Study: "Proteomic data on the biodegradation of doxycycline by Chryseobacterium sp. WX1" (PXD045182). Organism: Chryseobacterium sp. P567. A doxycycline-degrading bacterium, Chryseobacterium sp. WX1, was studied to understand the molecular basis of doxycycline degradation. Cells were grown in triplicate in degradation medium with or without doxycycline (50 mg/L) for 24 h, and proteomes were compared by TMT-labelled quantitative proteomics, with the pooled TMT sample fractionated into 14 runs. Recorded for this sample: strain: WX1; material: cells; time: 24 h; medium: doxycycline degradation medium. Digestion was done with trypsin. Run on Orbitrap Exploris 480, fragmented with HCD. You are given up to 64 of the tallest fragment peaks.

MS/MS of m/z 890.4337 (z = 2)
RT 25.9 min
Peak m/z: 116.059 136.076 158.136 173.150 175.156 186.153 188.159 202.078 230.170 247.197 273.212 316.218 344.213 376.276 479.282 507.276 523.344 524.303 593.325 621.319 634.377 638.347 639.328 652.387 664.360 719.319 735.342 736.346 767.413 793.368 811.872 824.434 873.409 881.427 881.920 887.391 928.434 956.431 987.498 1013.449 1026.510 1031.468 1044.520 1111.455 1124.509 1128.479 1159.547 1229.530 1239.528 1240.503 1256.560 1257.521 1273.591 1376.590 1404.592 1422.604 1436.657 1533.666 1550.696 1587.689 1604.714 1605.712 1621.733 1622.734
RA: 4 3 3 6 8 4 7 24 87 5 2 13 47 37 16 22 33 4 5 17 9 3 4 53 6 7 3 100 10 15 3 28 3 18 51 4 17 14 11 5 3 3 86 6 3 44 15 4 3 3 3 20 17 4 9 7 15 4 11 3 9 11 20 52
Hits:
#1 (tmt)-NYNDGYGDEFK(tmt) - high, 99%
Chemical formula: C74[13C]8H116N16[15N]2O26; Monoisotopic mass: 1778.8517 Da; Error: +0.6 ppm; Backbone bonds with an ion: 10 of 10; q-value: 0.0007; Residues whose order the peaks leave open: none
Peak annotations:
imm. Y: 136.08
whole tag: 230.17
a1: 316.22
b1: 344.21
y1: 376.28
a2: 479.28
b2: 507.28
y2: 523.34
a3: 593.33
b3: 621.32
y3-H2O: 634.38
y3: 652.39
b4-NH3: 719.32
b4: 736.35
y4: 767.41
b5: 793.37
y5: 824.43
p-H2O²⁺: 881.43
p-NH3²⁺: 881.92
a6: 928.43
b6: 956.43
y6: 987.50
b7: 1013.45
y7-H2O: 1026.51
y7: 1044.52
b8-NH3: 1111.46
b8: 1128.48
y8: 1159.55
a9: 1229.53
b9-NH3: 1240.50
y9-NH3: 1256.56
b9: 1257.52
y9: 1273.59
a10: 1376.59
b10: 1404.59
y10: 1436.66